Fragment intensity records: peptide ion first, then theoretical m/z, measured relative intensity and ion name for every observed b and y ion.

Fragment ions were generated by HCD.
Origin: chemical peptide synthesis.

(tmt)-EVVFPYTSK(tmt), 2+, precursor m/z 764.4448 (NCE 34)
(359.213 440) (b1)
(376.276 130) (y1)
(412.739 30) (y5^2)
(458.281 520) (b2)
(463.308 160) (y2)
(486.274 30) (y6^2)
(557.350 750) (b3)
(564.355 170) (y3)
(704.418 640) (b4)
(727.419 80) (y4)
(801.471 20) (b5)
(824.472 1000) (y5)
(964.534 50) (b6)
(971.540 420) (y6)
(1065.582 30) (b7)
(1070.608 180) (y7)
(1152.614 20) (b8)
(1169.677 120) (y8)

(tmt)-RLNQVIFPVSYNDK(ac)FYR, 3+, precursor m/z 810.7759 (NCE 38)
(175.119 120) (y1)
(307.203 70) (b3^2)
(338.182 40) (y2)
(371.232 480) (b4^2)
(386.271 30) (b1)
(420.766 1000) (b5^2)
(477.308 900) (b6^2)
(485.251 70) (y3)
(550.843 520) (b7^2)
(599.369 130) (b8^2)
(613.398 30) (b3)
(648.903 60) (b9^2)
(655.356 370) (y4)
(665.825 50) (y10^2)
(692.419 40) (b10^2)
(739.359 20) (y11^2)
(741.457 160) (b4)
(770.383 70) (y5)
(840.525 280) (b5)
(884.426 160) (y6)
(888.486 40) (b13^2)
(953.609 250) (b6)
(1047.489 140) (y7)
(1100.678 180) (b7)
(1134.521 510) (y8)
(1233.590 180) (y9)
(1330.643 520) (y10)
(1477.711 120) (y11)
(1590.795 20) (y12)

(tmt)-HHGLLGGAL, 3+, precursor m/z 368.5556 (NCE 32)
(132.102 260) (y1)
(203.139 30) (y2)
(252.648 150) (b2^2)
(281.158 1000) (b3^2)
(337.700 520) (b4^2)
(367.229 120) (b1)
(394.242 90) (b5^2)
(422.753 160) (b6^2)
(451.264 190) (b7^2)
(504.288 50) (b2)
(561.310 90) (b3)
(674.394 50) (b4)

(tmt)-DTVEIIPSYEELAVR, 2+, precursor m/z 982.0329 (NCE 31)
(175.119 467) (y1)
(345.197 667) (b1)
(446.245 533) (b2)
(458.309 400) (y4)
(545.313 533) (b3)
(587.351 267) (y5)
(674.356 1000) (b4)
(787.440 1000) (b5)
(900.524 1000) (b6)
(1063.542 733) (y9)
(1176.626 133) (y10)

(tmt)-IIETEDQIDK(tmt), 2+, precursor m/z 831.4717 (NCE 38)
(343.254 910) (b1)
(376.276 1000) (y1)
(456.338 350) (b2)
(491.303 300) (y2)
(585.381 350) (b3)
(604.387 140) (y3)
(686.429 130) (b4)
(732.445 230) (y4)
(815.471 100) (b5)
(847.472 80) (y5)
(930.498 330) (b6)
(976.515 50) (y6)
(1058.557 130) (b7)
(1077.562 80) (y7)
(1171.641 50) (b8)
(1206.605 60) (y8)
(1286.668 70) (b9)
(1319.689 70) (y9)

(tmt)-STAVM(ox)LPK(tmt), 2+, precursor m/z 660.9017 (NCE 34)
(317.202 210) (b1)
(376.276 80) (y1)
(418.250 140) (b2)
(473.328 1000) (y2)
(489.287 310) (b3)
(586.413 200) (y3)
(588.355 410) (b4)
(733.448 110) (y4)
(735.391 180) (b5)
(832.516 50) (y5)
(848.475 150) (b6)
(903.553 40) (y6)
(1004.601 30) (y7)

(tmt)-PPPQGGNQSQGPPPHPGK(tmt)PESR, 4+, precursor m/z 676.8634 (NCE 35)
(175.119 122) (y1)
(262.151 176) (y2)
(327.223 68) (b1)
(424.276 149) (b2)
(444.252 135) (y10^3)
(476.603 230) (y11^3)
(500.293 541) (y7^2)
(568.822 135) (y8^2)
(617.349 284) (y9^2)
(649.387 622) (b4)
(665.875 716) (y10^2)
(706.409 176) (b5)
(714.401 662) (y11^2)
(742.912 1000) (y12^2)
(763.430 297) (b6)
(806.941 297) (y13^2)
(850.458 743) (y14^2)
(877.473 365) (b7)
(999.578 500) (y7)
(1005.531 122) (b8)
(1233.690 122) (y9)
(1277.644 81) (b11)
(1330.743 162) (y10)

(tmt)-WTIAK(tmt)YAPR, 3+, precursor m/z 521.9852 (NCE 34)
(175.119 530) (y1)
(272.172 240) (y2)
(343.209 80) (y3)
(416.250 300) (b1)
(432.269 60) (y5^2)
(467.787 110) (y6^2)
(506.272 150) (y4)
(517.297 370) (b2)
(524.329 210) (y7^2)
(529.842 970) (b5^2)
(574.853 660) (y8^2)
(611.373 610) (b6^2)
(630.381 160) (b3)
(646.892 1000) (b7^2)
(695.418 210) (b8^2)
(701.418 70) (b4)
(934.567 50) (y6)
(1148.699 40) (y8)

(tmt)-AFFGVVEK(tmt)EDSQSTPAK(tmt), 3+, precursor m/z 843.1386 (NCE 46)
(301.207 1000) (b1)
(376.276 550) (y1)
(447.313 110) (y2)
(448.276 570) (b2)
(544.366 620) (y3)
(595.344 280) (b3)
(645.413 90) (y4)
(652.366 610) (b4)
(668.905 10) (b8^2)
(732.445 70) (y5)
(751.434 350) (b5)
(790.940 60) (b10^2)
(834.456 20) (b11^2)
(850.502 130) (b6)
(860.504 10) (y6)
(898.485 10) (b12^2)
(947.536 50) (y7)
(979.545 110) (b7)
(1062.563 10) (y8)